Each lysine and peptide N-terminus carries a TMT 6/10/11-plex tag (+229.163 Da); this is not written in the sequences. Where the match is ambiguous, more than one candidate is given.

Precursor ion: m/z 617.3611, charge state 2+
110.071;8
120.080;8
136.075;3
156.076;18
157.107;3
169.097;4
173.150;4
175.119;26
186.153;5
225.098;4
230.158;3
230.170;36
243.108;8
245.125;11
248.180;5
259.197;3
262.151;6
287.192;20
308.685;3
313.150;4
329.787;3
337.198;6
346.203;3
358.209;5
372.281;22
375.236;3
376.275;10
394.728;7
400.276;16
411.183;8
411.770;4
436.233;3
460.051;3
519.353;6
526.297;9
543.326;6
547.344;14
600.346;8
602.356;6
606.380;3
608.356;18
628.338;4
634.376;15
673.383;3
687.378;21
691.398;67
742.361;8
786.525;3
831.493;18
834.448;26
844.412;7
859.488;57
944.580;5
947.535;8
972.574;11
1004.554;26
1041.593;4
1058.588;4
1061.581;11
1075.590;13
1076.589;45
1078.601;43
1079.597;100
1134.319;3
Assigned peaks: 691.40: b5, 859.49: b7, 230.17: cleaved tag, 834.45: y8, 175.12: y1, 372.28: a2, 687.38: y7, 287.19: b1, 831.49: a7, 608.36: precursor-H2O++, 400.28: b2, 634.38: b4, 547.34: b3, 245.13: y2-NH3, 972.57: b8, 526.30: y5-NH3, 947.54: y9, 600.35: y6, 120.08: imm F, 262.15: y2, 543.33: y5, 519.35: a3, 944.58: a8, 358.21: y3-NH3, 169.10: int(PA), 1041.59: b9-H2O, 313.15: int(SGPA), 606.38: a4, 375.24: y3, 673.38: b5-H2O, 259.20: a1, 157.11: y1-H2O
Top candidate: GIFSGPAISR
Probability: 0.99
Not ruled out: nothing close
PTMs: only the fixed ones
Elemental formula: C53[13C]4H93N14[15N]O15
Calculated monoisotopic mass: 1232.7080 Da
Precursor error: -0.3 ppm
Backbone bonds with an ion: 8 of 9
Termini: one end was not made by the enzyme
Order taken from the database: P6-A7

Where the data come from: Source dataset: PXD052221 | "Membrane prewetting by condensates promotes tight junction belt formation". Source species: Canis lupus familiaris. Enzyme used for proteolysis: trypsin. Spectra were acquired on Orbitrap Fusion Lumos.